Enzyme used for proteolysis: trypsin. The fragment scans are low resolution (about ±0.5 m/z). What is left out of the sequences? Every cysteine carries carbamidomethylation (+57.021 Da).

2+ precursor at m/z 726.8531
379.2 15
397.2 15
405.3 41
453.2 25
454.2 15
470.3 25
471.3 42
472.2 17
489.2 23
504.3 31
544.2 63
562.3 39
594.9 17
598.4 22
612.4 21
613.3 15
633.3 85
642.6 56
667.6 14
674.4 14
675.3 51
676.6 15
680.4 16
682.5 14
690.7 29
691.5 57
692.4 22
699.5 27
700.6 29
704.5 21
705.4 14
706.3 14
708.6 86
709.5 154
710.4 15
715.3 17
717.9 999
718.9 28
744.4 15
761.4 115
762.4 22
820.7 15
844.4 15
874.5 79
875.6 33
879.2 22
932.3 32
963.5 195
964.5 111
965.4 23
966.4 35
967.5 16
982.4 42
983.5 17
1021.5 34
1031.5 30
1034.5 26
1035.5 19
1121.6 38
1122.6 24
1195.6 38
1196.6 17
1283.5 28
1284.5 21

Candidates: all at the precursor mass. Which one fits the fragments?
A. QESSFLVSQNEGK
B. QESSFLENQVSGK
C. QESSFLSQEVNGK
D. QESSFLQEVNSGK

Answer: D

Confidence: secure
Matched peaks: 405.3 y4, 504.3 y5, 562.3 b5-NH3, 598.4 y11++, 633.3 y6, 675.3 b6-NH3, 717.9 precursor-H2O++, 761.4 y7, 762.4 y7 13C, 874.5 y8, 875.6 y8 13C, 932.3 b8-NH3, 1021.5 y9, 1031.5 b9-NH3, 1195.6 y11, 1196.6 y11 13C